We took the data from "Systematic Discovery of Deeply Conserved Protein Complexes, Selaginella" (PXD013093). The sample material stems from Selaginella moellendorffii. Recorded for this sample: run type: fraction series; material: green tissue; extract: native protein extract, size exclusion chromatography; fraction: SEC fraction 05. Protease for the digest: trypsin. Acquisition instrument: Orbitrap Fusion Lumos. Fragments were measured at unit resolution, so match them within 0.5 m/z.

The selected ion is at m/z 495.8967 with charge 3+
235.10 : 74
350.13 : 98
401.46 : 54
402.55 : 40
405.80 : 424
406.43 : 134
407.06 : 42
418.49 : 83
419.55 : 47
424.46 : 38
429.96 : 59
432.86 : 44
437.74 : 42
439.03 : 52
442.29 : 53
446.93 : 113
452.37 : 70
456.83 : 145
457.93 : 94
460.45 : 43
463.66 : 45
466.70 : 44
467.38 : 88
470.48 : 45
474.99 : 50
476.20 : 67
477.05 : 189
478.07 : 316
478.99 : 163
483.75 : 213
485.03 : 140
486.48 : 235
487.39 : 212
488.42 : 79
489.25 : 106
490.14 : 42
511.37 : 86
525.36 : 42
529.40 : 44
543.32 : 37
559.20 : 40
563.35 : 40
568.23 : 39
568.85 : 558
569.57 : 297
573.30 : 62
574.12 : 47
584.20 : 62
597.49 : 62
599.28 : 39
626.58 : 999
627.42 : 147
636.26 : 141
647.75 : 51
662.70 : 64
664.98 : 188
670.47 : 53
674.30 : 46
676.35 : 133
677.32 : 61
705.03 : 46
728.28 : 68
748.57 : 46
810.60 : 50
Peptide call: SM[Oxidation]DPNDPANQKPR
Estimated probability: 90%
Also possible: none
PTMs: oxidation on M2 | Backbone bonds with an ion: 3 of 12 | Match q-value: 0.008 | Order taken from the database: S1-M2, P4-D6, P7-R13
Marked peaks: 810.60 = y7 | 405.80 = y7^2 | 568.85 = y10^2 +PND | 626.58 = y11^2 +D | 235.10 = b2 +SM[Oxidation] | 350.13 = b3 +D | 676.35 = b6 +PND | 511.37 = y4-NH3 or y9-H2O^2 | 677.32 = b6 isotope